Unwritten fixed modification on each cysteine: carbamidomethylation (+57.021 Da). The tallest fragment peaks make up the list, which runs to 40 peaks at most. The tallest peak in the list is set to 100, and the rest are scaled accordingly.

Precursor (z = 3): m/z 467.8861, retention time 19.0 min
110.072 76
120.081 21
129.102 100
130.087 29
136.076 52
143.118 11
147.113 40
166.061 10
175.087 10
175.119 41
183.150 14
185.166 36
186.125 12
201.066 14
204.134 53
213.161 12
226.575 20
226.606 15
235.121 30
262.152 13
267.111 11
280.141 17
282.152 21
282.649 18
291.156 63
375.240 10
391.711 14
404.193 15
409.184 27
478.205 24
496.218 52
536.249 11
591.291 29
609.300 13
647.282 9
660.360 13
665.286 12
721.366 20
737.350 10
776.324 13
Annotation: immonium H (110.07) | y1-18 (129.10) | y1-17 (130.09) | y1 (147.11) | y2-18 (186.13) | y2 (204.13) | internal-HE (267.11) | b3 (280.14) | y3-18 (404.19) | b4 (409.18) | b5-18 (478.21) | b5 (496.22) | y4 (536.25) | b6-18 (591.29) | b6 (609.30) | y5-18 (647.28) | y5 (665.29) | b7 (737.35) | y6-17 (776.32)
Candidate peptides:
1. AAHESIQENW[Dioxidation]GK 90%
Elemental formula: C59H88N18O22 | Theoretical neutral mass: 1400.6321 Da | Explained intensity: 55% | Cleavages seen: 8 of 11 | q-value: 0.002 | From protein: Omega-6 fatty acid desaturase, chloroplastic (FAD6, P46312) | Protein's organism: Arabidopsis thaliana | Precursor neutral mass: 1400.636 Da | Order taken from the database: A1-H3, N9-W10

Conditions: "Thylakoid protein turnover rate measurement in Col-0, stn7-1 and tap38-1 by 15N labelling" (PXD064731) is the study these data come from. Species of origin: Arabidopsis thaliana. Proteins were subjected to digestion with trypsin. Precursors were fragmented using HCD; instrument: Orbitrap Exploris 240.